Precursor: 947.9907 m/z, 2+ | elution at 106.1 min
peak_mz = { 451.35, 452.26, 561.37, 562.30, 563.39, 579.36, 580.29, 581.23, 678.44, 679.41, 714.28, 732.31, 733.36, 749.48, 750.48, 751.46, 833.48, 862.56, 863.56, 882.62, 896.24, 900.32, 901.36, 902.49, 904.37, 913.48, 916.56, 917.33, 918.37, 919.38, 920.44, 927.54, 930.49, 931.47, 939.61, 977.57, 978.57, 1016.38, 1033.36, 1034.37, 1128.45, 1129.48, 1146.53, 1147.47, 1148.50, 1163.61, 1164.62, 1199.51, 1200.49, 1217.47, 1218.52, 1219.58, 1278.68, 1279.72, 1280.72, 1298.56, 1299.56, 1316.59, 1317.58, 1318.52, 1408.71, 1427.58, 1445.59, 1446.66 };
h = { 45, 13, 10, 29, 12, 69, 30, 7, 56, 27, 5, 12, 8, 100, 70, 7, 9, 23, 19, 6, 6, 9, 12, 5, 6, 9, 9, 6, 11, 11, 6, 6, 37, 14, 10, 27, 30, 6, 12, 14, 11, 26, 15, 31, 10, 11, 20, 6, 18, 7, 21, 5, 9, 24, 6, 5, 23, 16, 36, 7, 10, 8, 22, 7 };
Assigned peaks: y(1) +K[TMTpro] 451.35; y(2) +Q 579.36; y(3) +V 678.44; y(4) +A 749.48; y(5) +I 862.56; y(6) +D 977.57; y(7) +W 1163.61; y(8) +D 1278.68; b(7) 732.31; b(8) +W 918.37; b(9) +D 1033.36; b(10) +I 1146.53; b(11) +A 1217.47; b(12) +V 1316.59; y(2)-H2O 561.37; y(2)-NH3 562.30; b(7)-H2O 714.28; b(8)-H2O 900.32; b(9)-NH3 1016.38; b(10)-H2O 1128.45; b(11)-H2O 1199.51; b(12)-H2O 1298.56; b(13)-NH3 1427.58; y(1) isotope 452.26; y(2)-NH3 isotope 563.39; y(2) isotope 580.29; y(3) isotope 679.41
Peptide: TEGSLEDWDIAVQK[TMTpro]
Estimated confidence: very strong
Formula: C77[13C]7H132N18[15N]2O29
Calculated monoisotopic mass: 1893.9645 Da
Matched intensity: 51%
Bonds covered: 8 of 13
Species: Homo sapiens

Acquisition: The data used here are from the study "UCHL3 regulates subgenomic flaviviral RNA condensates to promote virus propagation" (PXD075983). Sample source (organism): Homo sapiens. Sample conditions: strain: HEK293; material: streptavidin pulldown of cell lysate; extract: biotinylated proteins (BASU proximity labelling, streptavidin enrichment); mixed conditions: ZIKV sfRNA-BoxB or control RNA motif, Zika virus or mock infection. Digested with trypsin. Acquired on Q Exactive HF with CID. MS2 resolution: low (0.5 m/z tolerance).